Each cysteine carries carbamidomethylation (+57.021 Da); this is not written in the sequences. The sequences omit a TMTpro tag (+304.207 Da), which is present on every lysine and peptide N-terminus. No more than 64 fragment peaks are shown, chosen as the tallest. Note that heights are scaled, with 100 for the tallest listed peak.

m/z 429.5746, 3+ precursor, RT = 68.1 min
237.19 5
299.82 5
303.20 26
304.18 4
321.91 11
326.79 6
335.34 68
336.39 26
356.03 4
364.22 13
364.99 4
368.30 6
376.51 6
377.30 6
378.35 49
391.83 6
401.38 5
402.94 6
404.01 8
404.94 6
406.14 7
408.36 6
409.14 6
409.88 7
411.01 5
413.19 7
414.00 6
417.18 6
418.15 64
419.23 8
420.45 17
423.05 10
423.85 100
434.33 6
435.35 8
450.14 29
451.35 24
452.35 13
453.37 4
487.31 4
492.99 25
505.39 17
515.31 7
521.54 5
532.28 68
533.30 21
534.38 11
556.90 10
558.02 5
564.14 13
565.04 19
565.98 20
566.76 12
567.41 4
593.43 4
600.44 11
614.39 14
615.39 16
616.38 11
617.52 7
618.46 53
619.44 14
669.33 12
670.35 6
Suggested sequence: LSLHNDGAR (0.99)
Calculated mass: 1285.7063 Da; Matched intensity: 57%; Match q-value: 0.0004; Protein: Volume-regulated anion channel subunit LRRC8E (LRRC8E, Q6NSJ5); Residues: 563-571; Taxon: Homo sapiens; Neutral mass: 1285.702 Da
Annotation: prec-H2O+++ at 423.85 | y6++ at 335.34 | y5+ at 532.28 | y4+ at 418.15 | b3+ at 618.46 | b4++ at 378.35 | y3+ at 303.20 | b6++ at 492.99 | y5+ isotope at 533.30 | b2+ at 505.39 | b3+ isotope at 619.44 | y6+ at 669.33 | b3-H2O+ at 600.44 | b8++ at 556.90 | y8++ or b5++ at 435.35 | y4+ isotope at 419.23 | y6+ isotope at 670.35 | y7++ at 391.83 | b2-H2O+ at 487.31

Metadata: Origin (species): Homo sapiens. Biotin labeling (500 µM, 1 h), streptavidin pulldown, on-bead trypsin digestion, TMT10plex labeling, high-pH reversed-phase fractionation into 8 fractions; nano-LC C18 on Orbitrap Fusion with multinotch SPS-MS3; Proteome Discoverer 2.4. Cleaved with trypsin. The spectra come from Orbitrap Fusion, and fragmentation was by CID. The fragment scans are low resolution (about ±0.5 m/z).